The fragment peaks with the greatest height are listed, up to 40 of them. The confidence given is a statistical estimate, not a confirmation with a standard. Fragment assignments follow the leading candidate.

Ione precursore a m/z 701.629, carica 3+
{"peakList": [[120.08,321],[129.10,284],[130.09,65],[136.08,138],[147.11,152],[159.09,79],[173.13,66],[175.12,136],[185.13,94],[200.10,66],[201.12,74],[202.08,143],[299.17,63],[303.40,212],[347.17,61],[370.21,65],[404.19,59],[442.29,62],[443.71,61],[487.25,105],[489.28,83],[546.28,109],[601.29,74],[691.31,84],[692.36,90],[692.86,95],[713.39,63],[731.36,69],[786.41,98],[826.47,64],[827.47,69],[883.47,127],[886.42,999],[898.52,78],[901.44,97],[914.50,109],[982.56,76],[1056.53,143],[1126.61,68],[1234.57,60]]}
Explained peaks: 147.11 -> y1; 487.25 -> y4; 601.29 -> y5; 786.41 -> y7; 901.44 -> y8; 1234.57 -> y10; 691.31 -> y11^2; 202.08 -> b2; 129.10 -> y1-H2O; 130.09 -> y1-NH3; 120.08 -> imm(F); 159.09 -> imm(W)
ID: SNNC(+57.02)M(+15.99)VM(+15.99)WFDGKNPNEK [confident]
Modifications: carbamidomethylation on C4, oxidation on M5 and oxidation on M7 | Monoisotopic mass: 2101.8656 Da | Intensity explained: 31% | Bond coverage: 8 of 16 | Stretches of unproven order: S1-N2, N3-V6, W8-F9, G11-K12, P14-E16
Probable second peptide in the scan: FAQGLPGADGAWGR (2+, m/z 701.85): 175.12 -> y1; 347.17 -> b3; 404.19 -> b4; 546.28 -> y5; 886.42 -> y9

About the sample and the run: Digestion protease: trypsin. Dissociation method: HCD.